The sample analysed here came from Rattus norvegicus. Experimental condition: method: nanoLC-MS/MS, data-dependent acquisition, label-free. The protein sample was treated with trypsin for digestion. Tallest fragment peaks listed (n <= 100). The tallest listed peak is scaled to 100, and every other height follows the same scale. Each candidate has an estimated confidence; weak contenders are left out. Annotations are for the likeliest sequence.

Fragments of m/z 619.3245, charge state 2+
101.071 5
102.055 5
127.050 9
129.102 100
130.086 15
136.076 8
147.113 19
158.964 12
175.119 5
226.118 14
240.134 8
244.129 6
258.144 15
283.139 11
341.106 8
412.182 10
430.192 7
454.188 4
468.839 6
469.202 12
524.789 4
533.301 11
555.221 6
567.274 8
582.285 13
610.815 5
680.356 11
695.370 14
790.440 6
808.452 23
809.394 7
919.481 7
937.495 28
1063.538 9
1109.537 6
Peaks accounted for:
129.10  y1-H2O
937.50  y8
808.45  y7
147.11  y1
258.14  int KE
130.09  y1-NH3
695.37  y6
582.29  y5
469.20  y4
533.30  y9^2
283.14  b3-H2O
412.18  y3
240.13  int KE-H2O
919.48  y8-H2O
430.19  b4
244.13  int DK
790.44  y7-H2O
610.82  p-NH3^2
102.06  imm. E
524.79  y9-NH3^2
Best match: GDKELLIGNEK + a sodium ion in place of a proton (+21.982 Da) (site open) (confidence 90%)